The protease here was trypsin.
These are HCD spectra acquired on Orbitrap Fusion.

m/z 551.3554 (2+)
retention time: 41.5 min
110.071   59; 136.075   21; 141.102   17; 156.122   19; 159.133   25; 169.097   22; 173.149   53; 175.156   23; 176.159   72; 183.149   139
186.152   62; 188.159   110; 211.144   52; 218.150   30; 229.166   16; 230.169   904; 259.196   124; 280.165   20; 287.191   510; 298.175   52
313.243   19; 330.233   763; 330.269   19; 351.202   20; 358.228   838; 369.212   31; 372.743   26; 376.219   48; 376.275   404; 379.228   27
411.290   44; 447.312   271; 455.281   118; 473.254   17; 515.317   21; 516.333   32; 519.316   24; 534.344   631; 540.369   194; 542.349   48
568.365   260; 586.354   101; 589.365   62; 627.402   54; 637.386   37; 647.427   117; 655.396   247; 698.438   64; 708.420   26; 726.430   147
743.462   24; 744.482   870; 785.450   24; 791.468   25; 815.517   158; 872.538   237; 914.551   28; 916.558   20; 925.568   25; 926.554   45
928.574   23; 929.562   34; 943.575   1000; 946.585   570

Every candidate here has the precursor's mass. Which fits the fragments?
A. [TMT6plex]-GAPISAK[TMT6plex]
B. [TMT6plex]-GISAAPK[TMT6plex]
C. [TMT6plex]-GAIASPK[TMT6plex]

[TMT6plex]-GAPISAK[TMT6plex], option A. Matched b and y ions by option: 13 for A, 4 for B and 8 for C.

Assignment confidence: 99%
Annotated peaks: {"internal AP-CO": 141.102, "internal AP": 169.097, "internal PI-CO": 183.149, "internal PI": 211.144, "whole tag": 230.169, "a_1": 259.196, "internal PIS-H2O": 280.165, "b_1": 287.191, "internal PIS": 298.175, "a_2": 330.233, "b_2": 358.228, "internal APIS": 369.212, "y_5^2+": 372.743, "y_1": 376.275, "y_2": 447.312, "b_3": 455.281, "y_3-H2O": 516.333, "y_3": 534.344, "a_4": 540.369, "precursor-H2O^2+": 542.349, "b_4": 568.365, "a_5": 627.402, "b_5-H2O": 637.386, "y_4": 647.427, "b_5": 655.396, "a_6": 698.438, "b_6-H2O": 708.420, "b_6": 726.430, "y_5": 744.482, "y_6": 815.517}